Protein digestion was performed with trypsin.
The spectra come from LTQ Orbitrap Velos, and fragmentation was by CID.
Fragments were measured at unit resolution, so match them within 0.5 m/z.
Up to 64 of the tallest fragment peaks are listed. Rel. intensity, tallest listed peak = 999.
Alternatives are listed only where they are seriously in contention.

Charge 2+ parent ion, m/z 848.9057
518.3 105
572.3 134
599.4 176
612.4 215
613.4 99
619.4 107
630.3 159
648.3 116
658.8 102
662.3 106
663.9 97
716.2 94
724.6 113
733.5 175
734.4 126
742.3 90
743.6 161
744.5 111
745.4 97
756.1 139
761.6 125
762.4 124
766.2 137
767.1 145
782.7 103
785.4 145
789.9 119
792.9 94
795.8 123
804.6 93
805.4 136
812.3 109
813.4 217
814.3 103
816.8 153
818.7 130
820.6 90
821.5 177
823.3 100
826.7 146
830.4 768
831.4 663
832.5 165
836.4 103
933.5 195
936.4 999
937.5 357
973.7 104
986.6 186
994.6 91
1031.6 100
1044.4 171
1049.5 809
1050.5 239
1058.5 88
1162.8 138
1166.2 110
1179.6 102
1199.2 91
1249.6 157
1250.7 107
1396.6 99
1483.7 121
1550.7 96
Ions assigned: 619.4 -> y6 | 936.4 -> y9 | 1049.5 -> y10 | 1249.6 -> y12 | 1396.6 -> y13 | 1483.7 -> y14 | 648.3 -> b6 | 761.6 -> b7 | 1179.6 -> b11 | 1550.7 -> b15 | 630.3 -> b6-H2O | 743.6 -> b7-H2O | 830.4 -> b8-H2O | 518.3 -> y5 or b5-NH3 | 733.5 -> a7 or y14-H2O^2+ | 937.5 -> y9 isotope | 1050.5 -> y10 isotope | 1250.7 -> y12 isotope
Top hit: NVSFSILSDDTDAGQK
Est. probability: 99%
Molecular formula: C71H113N19O29 | Theoretical neutral mass: 1695.7952 Da | Precursor error: +1.0 ppm | Intensity explained: 43% | Bond coverage: 8 of 15 | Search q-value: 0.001 | Observed mass: 1695.797 Da | Order not fixed by the main ion series: N1-V2, S5-I6, S8-D10, D12-Q15